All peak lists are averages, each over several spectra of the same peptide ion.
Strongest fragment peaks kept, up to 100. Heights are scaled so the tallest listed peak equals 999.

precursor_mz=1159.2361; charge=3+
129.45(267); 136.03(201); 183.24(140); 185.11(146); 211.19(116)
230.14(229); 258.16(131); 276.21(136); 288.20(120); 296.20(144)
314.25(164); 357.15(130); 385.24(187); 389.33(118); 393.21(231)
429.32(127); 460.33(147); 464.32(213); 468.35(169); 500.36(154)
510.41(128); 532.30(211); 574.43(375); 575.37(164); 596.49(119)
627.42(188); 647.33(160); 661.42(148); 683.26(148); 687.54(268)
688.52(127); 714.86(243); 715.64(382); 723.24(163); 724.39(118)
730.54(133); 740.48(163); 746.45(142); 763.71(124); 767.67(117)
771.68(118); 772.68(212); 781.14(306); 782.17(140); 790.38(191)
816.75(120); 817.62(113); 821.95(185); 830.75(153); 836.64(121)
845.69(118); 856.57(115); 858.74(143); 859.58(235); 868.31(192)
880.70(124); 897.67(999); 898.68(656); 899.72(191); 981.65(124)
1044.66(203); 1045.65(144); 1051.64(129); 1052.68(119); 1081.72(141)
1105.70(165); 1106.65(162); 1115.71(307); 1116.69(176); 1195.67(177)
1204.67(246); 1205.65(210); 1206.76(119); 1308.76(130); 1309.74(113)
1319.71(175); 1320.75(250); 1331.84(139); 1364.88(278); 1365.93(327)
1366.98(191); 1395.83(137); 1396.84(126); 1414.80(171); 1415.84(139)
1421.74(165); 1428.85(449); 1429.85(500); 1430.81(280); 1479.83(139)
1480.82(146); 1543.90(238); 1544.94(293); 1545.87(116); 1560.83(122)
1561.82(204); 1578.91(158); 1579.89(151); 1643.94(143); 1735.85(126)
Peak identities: 897.67 (y8), 898.68 (y8 iso1), 1429.85 (y13 iso1), 1428.85 (y13), 574.43 (y5), 1115.71 (y10), 781.14 (b14-H2O++), 687.54 (y6), 1204.67 (b10), 1543.90 (y14), 393.21 (b3), 230.14 (b2), 464.32 (b4), 772.68 (y14++), 1205.65 (b10 iso1), 1561.82 (b14-NH3), 1044.66 (y9), 136.03 (imm(Y)), 868.31 (b16++), 627.42 (b5), 1319.71 (b11), 1105.70 (b9), 575.37 (y5 iso1), 740.48 (b6), 1578.91 (b14), 1579.89 (b14 iso1), 460.33 (y4), 1045.65 (y9 iso1), 1331.84 (y12), 276.21 (y2), 688.52 (y6 iso1), 1560.83 (b14-H2O), 389.33 (y3)
Top hit: DNYAYILHDVDTGTVGVVDPSEAM[+15.9949]PIINALEK - confident, 99%
Mods: oxidation on M24; Chemical formula: C153H239N37O53S; Explained intensity: 44%; Backbone bonds with an ion: 21 of 31; Order taken from the database: D1-N2, L7-D9, T12-T14, V15-G16, S21-E22, P25-I26, E31-K32

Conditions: Species: Zea mays. Fragmentation type: HCD. Fragment masses are of low resolution, good to about 0.5 m/z.